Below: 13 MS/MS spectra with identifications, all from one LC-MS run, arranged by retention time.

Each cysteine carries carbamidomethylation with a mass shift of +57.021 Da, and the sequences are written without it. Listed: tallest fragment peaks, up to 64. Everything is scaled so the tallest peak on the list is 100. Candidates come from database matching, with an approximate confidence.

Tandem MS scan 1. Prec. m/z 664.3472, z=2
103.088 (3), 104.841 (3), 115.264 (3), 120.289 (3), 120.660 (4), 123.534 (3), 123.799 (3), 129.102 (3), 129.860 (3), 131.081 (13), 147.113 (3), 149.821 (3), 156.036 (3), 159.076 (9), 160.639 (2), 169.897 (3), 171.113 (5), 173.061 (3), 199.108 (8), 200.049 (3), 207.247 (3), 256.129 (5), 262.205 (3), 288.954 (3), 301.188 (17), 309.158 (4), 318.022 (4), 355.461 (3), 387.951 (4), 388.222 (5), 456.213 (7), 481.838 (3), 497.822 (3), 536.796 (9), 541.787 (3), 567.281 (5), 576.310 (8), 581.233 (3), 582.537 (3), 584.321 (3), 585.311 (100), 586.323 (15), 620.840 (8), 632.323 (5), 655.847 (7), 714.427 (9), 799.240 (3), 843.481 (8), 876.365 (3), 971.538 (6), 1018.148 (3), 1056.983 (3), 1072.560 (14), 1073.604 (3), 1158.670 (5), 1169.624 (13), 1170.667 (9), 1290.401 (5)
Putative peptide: SAPTQEKPTSPGK
Confidence in the match: confident, 99%
Peak annotations: 147.113: y1; 301.188: y3; 388.222: y4; 586.323: y6; 714.427: y7; 1072.560: y10; 536.796: y10^2; 1169.624: y11; 585.311: y11^2; 620.840: y12^2; 159.076: b2; 256.129: b3; 129.102: y1-H2O; 576.310: y11-H2O^2; 131.081: a2; 171.113: internal PT-CO; 199.108: internal PT; 456.213: internal PTQE

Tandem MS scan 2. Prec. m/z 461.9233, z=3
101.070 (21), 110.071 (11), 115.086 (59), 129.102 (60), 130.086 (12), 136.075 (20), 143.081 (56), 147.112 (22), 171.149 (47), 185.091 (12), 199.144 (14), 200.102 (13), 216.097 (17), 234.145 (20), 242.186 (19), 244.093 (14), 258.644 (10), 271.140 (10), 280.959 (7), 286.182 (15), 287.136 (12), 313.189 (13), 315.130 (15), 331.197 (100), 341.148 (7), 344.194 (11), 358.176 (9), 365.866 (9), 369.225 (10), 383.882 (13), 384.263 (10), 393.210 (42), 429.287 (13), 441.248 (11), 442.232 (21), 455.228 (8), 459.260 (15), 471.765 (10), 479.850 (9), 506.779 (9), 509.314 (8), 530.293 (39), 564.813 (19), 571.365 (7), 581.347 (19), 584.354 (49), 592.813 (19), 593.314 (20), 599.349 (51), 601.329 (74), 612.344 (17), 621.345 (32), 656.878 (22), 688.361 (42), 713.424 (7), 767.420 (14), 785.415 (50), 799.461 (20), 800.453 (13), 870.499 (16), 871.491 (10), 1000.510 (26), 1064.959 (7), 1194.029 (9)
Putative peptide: AALKSQPSAAQPSK
Confidence in the match: confident, 99%
Peak annotations: 147.112: y1; 234.145: y2; 331.197: y3; 459.260: y4; 530.293: y5; 601.329: y6; 688.361: y7; 785.415: y8; 393.210: y8^2; 1000.510: y10; 621.345: y12^2; 143.081: b2; 384.263: b4; 599.349: b6; 129.102: y1-H2O; 130.086: y1-NH3; 313.189: y3-H2O; 441.248: y4-H2O; 442.232: y4-NH3; 612.344: y12-H2O^2; 581.347: b6-H2O; 115.086: a2; 185.091: internal PS; 200.102: internal AQ; 216.097: internal SQ; 242.186: internal LK; 271.140: internal AAQ; 344.194: internal KSQ; 455.228: internal PSAAQ; 101.070: Imm-Q

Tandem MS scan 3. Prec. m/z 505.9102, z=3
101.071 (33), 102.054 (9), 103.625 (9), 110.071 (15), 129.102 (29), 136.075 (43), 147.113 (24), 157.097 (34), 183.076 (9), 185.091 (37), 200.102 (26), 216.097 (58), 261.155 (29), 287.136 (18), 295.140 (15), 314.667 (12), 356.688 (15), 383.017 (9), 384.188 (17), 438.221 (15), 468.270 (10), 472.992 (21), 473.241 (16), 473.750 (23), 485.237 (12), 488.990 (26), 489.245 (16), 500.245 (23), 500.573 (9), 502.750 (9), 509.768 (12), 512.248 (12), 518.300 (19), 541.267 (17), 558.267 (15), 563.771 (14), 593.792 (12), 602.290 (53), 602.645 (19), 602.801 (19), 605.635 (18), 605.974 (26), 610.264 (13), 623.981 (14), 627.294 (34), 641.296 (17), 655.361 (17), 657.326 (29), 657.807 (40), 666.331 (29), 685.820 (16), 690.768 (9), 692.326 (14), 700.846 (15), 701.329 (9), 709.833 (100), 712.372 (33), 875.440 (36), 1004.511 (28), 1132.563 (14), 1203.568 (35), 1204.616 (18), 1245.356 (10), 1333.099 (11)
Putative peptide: PSQAQEYGHKENK
Confidence in the match: confident, 99%
Peak annotations: 147.113: y1; 261.155: y2; 518.300: y4; 655.361: y5; 712.372: y6; 356.688: y6^2; 875.440: y7; 438.221: y7^2; 502.750: y8^2; 1203.568: y10; 602.290: y10^2; 666.331: y11^2; 709.833: y12^2; 185.091: b2; 384.188: b4; 512.248: b5; 641.296: b6; 563.771: b10^2; 129.102: y1-H2O; 558.267: y9-NH3^2; 657.326: y11-H2O^2; 657.807: y11-NH3^2; 701.329: y12-NH3^2; 295.140: b3-H2O; 157.097: a2; 500.245: p-NH3^3; 200.102: internal QA; 216.097: internal SQ; 287.136: internal SQA; 101.071: Imm-Q; 102.054: Imm-E; 110.071: Imm-H; 136.075: Imm-Y

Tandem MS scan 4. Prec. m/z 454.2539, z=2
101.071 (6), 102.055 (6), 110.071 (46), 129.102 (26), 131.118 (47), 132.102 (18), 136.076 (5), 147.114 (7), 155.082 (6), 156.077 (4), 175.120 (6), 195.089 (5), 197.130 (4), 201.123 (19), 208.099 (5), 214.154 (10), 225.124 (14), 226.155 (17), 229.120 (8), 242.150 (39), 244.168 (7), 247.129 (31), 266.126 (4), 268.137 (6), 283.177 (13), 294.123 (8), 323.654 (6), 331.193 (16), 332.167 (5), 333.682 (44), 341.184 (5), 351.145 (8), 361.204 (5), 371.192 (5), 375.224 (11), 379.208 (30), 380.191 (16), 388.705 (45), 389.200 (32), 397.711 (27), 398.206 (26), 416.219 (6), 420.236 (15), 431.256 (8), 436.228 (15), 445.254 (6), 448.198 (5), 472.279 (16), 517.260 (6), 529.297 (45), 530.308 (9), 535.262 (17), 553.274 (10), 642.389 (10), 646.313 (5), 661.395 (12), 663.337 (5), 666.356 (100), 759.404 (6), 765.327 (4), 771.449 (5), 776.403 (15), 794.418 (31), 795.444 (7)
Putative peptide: LQHGPKDI
Confidence in the match: confident, 99%
Peak annotations: 132.102: y1; 247.129: y2; 375.224: y3; 472.279: y4; 529.297: y5; 666.356: y6; 333.682: y6^2; 794.418: y7; 397.711: y7^2; 242.150: b2; 379.208: b3; 436.228: b4; 331.193: b6^2; 776.403: b7; 388.705: b7^2; 229.120: y2-H2O; 389.200: y7-NH3^2; 225.124: b2-NH3; 380.191: b7-NH3^2; 214.154: a2; 155.082: internal GP; 195.089: internal HG; 226.155: internal PK; 266.126: internal QH; 283.177: internal GPK; 341.184: internal PKD; 398.206: internal GPKD; 420.236: internal HGPK; 101.071: Imm-Q; 110.071: Imm-H

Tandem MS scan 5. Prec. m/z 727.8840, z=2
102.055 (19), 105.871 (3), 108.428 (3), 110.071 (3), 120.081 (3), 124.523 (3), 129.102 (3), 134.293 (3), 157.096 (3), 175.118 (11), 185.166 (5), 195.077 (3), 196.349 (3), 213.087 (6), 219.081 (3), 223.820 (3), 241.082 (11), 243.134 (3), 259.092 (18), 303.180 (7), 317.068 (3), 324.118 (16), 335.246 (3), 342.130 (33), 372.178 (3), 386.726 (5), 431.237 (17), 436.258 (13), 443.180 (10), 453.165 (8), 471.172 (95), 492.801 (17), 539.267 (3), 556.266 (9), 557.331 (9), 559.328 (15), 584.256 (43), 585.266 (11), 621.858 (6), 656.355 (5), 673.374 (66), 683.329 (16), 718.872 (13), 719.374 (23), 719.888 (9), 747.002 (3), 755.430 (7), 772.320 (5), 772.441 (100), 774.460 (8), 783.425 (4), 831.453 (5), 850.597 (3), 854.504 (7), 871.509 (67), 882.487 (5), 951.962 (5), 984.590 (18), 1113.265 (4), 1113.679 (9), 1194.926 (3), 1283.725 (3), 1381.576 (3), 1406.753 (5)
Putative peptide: (pyro)-QTEELVVNKQQR
Confidence in the match: confident, 99%
Peak annotations: 175.118: y1; 303.180: y2; 431.237: y3; 559.328: y4; 673.374: y5; 772.441: y6; 386.726: y6^2; 871.509: y7; 436.258: y7^2; 984.590: y8; 492.801: y8^2; 213.087: b2; 342.130: b3; 471.172: b4; 584.256: b5; 683.329: b6; 195.077: b2-H2O; 324.118: b3-H2O; 453.165: b4-H2O; 443.180: a4; 718.872: p-H2O^2; 719.374: p-NH3^2; 241.082: internal EE-H2O; 243.134: internal EL; 259.092: internal EE; 372.178: internal EEL; 102.055: Imm-E

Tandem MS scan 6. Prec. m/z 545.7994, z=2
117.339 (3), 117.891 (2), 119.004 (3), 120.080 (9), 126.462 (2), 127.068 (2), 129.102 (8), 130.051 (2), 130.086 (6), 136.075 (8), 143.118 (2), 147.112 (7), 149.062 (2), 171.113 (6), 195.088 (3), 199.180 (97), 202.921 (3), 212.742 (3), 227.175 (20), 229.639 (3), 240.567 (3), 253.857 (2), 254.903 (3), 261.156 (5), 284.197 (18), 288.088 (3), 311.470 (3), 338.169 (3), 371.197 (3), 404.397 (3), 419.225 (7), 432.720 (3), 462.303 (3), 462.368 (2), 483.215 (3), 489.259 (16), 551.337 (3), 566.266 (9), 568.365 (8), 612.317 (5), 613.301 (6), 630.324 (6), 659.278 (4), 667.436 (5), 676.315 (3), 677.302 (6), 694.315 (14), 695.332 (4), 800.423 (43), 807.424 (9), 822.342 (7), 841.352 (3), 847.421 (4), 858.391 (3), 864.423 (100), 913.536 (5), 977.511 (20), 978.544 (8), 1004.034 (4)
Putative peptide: IIGLQM(ox)GTNK
Confidence in the match: confident, 99%
Peak annotations: 147.112: y1; 261.156: y2; 419.225: y4; 566.266: y5; 694.315: y6; 864.423: y8; 432.720: y8^2; 977.511: y9; 489.259: y9^2; 227.175: b2; 284.197: b3; 129.102: y1-H2O; 130.086: y1-NH3; 630.324: y6-CH4SO; 676.315: y6-H2O; 677.302: y6-NH3; 800.423: y8-CH4SO; 199.180: a2; 143.118: internal IG-CO; 171.113: internal IG

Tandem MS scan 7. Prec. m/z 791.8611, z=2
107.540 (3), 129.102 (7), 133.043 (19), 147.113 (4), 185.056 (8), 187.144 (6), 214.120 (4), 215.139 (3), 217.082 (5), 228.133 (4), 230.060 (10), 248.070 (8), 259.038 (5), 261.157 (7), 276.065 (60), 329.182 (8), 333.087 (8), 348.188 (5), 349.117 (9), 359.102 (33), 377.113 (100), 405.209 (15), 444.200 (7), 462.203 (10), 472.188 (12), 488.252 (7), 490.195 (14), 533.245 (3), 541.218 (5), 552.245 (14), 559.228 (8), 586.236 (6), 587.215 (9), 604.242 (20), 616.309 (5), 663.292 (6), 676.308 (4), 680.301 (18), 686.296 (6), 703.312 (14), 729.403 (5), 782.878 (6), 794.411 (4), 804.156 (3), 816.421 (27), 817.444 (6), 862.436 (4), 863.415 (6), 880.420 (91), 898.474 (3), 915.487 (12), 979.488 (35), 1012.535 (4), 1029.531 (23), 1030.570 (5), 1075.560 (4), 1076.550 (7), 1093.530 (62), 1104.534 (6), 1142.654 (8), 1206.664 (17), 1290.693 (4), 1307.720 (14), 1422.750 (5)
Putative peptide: CDTLNVSLQM(ox)GSNK
Confidence in the match: confident, 99%
Peak annotations: 147.113: y1; 261.157: y2; 348.188: y3; 405.209: y4; 552.245: y5; 680.301: y6; 880.420: y8; 979.488: y9; 1093.530: y10; 276.065: b2; 377.113: b3; 490.195: b4; 604.242: b5; 703.312: b6; 129.102: y1-H2O; 616.309: y6-CH4SO; 816.421: y8-CH4SO; 915.487: y9-CH4SO; 1029.531: y10-CH4SO; 359.102: b3-H2O; 472.188: b4-H2O; 587.215: b5-NH3; 133.043: a1; 248.070: a2; 349.117: a3; 462.203: a4; 187.144: internal TL-CO; 214.120: internal NV; 215.139: internal TL; 217.082: internal DT; 228.133: internal LN; 329.182: internal TLN

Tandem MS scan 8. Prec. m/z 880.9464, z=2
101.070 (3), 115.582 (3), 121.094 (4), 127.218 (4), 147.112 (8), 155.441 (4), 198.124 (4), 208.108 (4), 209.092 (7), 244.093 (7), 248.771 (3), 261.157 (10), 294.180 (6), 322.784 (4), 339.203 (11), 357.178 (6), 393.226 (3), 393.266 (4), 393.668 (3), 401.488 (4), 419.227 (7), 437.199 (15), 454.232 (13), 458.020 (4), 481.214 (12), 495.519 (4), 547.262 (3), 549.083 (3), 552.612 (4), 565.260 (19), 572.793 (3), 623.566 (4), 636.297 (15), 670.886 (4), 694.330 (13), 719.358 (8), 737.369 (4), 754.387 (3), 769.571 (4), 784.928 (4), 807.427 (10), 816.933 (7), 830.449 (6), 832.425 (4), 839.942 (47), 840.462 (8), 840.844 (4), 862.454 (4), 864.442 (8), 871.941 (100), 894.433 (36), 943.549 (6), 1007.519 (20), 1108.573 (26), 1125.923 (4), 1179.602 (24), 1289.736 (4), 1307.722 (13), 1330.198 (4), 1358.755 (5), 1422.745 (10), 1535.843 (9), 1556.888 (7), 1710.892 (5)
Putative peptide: QPLDQATISLQM(ox)GTNK
Confidence in the match: confident, 99%
Peak annotations: 147.112: y1; 261.157: y2; 419.227: y4; 694.330: y6; 894.433: y8; 1007.519: y9; 1108.573: y10; 1179.602: y11; 816.933: y15^2; 339.203: b3; 454.232: b4; 754.387: b7; 208.108: b2-H2O; 209.092: b2-NH3; 437.199: b4-NH3; 565.260: b5-NH3; 636.297: b6-NH3; 101.070: a1; 198.124: a2; 871.941: p-H2O^2; 244.093: internal DQ; 357.178: internal LDQ

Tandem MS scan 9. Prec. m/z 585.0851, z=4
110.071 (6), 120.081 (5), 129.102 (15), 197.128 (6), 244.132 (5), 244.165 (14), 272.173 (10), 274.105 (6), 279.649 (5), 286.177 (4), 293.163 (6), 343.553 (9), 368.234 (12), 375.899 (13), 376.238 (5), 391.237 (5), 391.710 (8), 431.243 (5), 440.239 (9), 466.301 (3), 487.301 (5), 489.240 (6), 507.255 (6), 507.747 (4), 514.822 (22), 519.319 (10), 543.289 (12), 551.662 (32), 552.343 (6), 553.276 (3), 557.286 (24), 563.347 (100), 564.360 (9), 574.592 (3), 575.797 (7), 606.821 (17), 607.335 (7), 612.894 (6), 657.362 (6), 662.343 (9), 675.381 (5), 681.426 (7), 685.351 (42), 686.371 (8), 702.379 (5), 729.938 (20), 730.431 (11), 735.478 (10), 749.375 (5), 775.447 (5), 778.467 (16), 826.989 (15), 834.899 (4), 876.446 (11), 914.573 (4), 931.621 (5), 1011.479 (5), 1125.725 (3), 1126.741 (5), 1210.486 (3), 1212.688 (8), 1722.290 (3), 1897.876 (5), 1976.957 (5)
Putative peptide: KDASSPVPPPHVPPPVPPLRPR
Confidence in the match: probable, 90%
Peak annotations: 272.173: y2; 368.234: y6^2; 466.301: y8^2; 514.822: y9^2; 343.553: y9^3; 563.347: y10^2; 375.899: y10^3; 612.894: y11^2; 729.938: y13^2; 778.467: y14^2; 519.319: y14^3; 826.989: y15^2; 551.662: y15^3; 244.132: b2; 685.351: b7; 391.710: b8^2; 440.239: b9^2; 557.286: b11^2; 606.821: b12^2; 914.573: y8-NH3; 197.128: internal PV; 274.105: internal DAS; 431.243: internal PPHV; 110.071: Imm-H

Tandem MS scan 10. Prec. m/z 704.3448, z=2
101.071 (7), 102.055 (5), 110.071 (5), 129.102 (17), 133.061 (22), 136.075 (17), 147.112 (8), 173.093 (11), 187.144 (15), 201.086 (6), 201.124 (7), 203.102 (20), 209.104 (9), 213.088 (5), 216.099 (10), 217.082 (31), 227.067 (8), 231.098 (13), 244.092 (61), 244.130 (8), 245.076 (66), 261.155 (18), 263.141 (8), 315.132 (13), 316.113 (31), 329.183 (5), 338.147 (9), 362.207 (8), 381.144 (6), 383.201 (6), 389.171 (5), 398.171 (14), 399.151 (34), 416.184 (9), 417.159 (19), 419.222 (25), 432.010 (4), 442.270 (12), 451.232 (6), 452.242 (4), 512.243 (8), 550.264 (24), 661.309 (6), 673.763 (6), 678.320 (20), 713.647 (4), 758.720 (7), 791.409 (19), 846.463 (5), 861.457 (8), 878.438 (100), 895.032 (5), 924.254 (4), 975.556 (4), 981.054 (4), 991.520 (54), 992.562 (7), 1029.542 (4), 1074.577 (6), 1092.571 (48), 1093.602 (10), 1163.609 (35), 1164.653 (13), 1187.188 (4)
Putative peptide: DQ(deam)ATISLQMGTNK
Confidence in the match: probable, 90%
Runners-up: DQATISLQMGTNK picked at isotope +1 (unlikely, 5%)
Deamidation and a 13C precursor both add about 1 Da.
Peak annotations for the leading candidate: 147.112: y1; 261.155: y2; 362.207: y3; 419.222: y4; 550.264: y5; 678.320: y6; 791.409: y7; 878.438: y8; 991.520: y9; 1092.571: y10; 1163.609: y11; 245.076: b2; 316.113: b3; 417.159: b4; 129.102: y1-H2O; 244.130: y2-NH3; 227.067: b2-H2O; 399.151: b4-H2O; 217.082: a2; 173.093: internal AT; 201.086: internal Q(deam)A; 201.124: internal IS; 216.099: internal TN; 329.183: internal SLQ; 101.071: Imm-Q

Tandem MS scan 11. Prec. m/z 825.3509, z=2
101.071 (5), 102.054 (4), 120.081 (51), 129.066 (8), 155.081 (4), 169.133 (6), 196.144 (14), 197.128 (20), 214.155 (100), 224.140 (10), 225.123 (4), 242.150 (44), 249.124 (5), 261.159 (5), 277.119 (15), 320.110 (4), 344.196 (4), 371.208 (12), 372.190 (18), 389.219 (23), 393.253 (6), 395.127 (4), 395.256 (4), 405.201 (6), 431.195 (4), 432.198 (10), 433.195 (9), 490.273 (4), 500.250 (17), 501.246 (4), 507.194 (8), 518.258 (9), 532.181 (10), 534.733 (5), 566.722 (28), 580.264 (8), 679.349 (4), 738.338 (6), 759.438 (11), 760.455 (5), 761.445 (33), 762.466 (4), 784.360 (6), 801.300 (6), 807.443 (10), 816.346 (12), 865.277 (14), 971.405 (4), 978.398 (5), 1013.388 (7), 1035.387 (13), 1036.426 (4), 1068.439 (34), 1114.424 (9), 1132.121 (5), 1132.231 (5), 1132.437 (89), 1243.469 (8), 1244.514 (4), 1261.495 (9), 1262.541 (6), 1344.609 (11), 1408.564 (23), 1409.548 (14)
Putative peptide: QIFEPGLGM(ox)EHCDT
Confidence in the match: confident, 99%
Peak annotations: 395.127: y3; 532.181: y4; 865.277: y7; 1035.387: y9; 1132.437: y10; 566.722: y10^2; 1261.495: y11; 1408.564: y12; 242.150: b2; 389.219: b3; 518.258: b4; 102.054: y1-H2O; 1068.439: y10-CH4SO; 1114.424: y10-H2O; 1243.469: y11-H2O; 224.140: b2-H2O; 225.123: b2-NH3; 371.208: b3-H2O; 372.190: b3-NH3; 500.250: b4-H2O; 101.071: a1; 214.155: a2; 816.346: p-H2O^2; 155.081: internal PG; 249.124: internal FE-CO; 261.159: internal IF; 277.119: internal FE; 431.195: internal FEPG; 120.081: Imm-F

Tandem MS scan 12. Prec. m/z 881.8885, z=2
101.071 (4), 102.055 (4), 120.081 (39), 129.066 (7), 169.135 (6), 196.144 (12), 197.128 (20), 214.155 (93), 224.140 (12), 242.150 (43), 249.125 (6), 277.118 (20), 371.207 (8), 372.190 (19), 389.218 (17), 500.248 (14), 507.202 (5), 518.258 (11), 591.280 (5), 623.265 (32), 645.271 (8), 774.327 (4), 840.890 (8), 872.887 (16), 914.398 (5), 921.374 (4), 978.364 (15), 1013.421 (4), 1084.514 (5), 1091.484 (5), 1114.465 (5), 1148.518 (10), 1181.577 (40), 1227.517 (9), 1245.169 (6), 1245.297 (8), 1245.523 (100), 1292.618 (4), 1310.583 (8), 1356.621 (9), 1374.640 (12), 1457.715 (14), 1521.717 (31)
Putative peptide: QIFEPGLGM(ox)EHCDTL
Confidence in the match: probable, 90%
Peak annotations: 645.271: y5; 978.364: y8; 1245.523: y11; 623.265: y11^2; 242.150: b2; 389.218: b3; 518.258: b4; 1227.517: y11-H2O; 224.140: b2-H2O; 371.207: b3-H2O; 372.190: b3-NH3; 500.248: b4-H2O; 101.071: a1; 214.155: a2; 872.887: p-H2O^2; 249.125: internal FE-CO; 277.118: internal FE; 102.055: Imm-E; 120.081: Imm-F

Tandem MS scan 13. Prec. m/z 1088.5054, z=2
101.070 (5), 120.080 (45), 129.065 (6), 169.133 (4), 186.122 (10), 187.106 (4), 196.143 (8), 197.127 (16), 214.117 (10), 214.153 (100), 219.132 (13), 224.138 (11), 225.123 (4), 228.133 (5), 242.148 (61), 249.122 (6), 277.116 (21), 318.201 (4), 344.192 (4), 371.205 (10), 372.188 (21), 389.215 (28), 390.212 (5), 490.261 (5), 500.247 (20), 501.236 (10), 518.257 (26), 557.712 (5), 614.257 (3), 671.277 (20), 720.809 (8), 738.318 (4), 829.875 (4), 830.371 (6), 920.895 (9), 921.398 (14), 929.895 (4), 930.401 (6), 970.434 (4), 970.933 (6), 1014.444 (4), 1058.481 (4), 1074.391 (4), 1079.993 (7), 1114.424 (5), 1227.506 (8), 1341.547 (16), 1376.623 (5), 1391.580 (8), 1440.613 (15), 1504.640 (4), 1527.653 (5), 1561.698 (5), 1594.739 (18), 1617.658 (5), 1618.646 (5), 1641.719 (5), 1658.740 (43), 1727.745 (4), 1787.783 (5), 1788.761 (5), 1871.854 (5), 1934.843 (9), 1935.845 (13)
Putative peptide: QIFEPGLGM(ox)EHCDTLNVSL
Confidence in the match: probable, 90%
Peak annotations: 219.132: y2; 318.201: y3; 1058.481: y9; 1391.580: y12; 1561.698: y14; 1658.740: y15; 829.875: y15^2; 1787.783: y16; 1934.843: y17; 242.148: b2; 389.215: b3; 518.257: b4; 929.895: b16^2; 1594.739: y15-CH4SO; 1641.719: y15-NH3; 224.138: b2-H2O; 225.123: b2-NH3; 371.205: b3-H2O; 372.188: b3-NH3; 500.247: b4-H2O; 501.236: b4-NH3; 1727.745: b15-NH3; 920.895: b16-H2O^2; 921.398: b16-NH3^2; 970.434: b17-H2O^2; 970.933: b17-NH3^2; 1014.444: b18-NH3^2; 101.070: a1; 214.153: a2; 490.261: a4; 1079.993: p-NH3^2; 186.122: internal NV-CO; 187.106: internal VS; 214.117: internal NV; 228.133: internal LN; 249.122: internal FE-CO; 277.116: internal FE; 120.080: Imm-F; 830.371: y15^2 iso1; 930.401: b16^2 iso1; 1935.845: y17 iso1

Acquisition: Organism: Homo sapiens. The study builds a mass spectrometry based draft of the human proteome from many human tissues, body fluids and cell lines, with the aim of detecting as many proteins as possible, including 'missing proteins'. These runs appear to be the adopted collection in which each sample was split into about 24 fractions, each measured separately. Tandem mass spectra were obtained by HCD.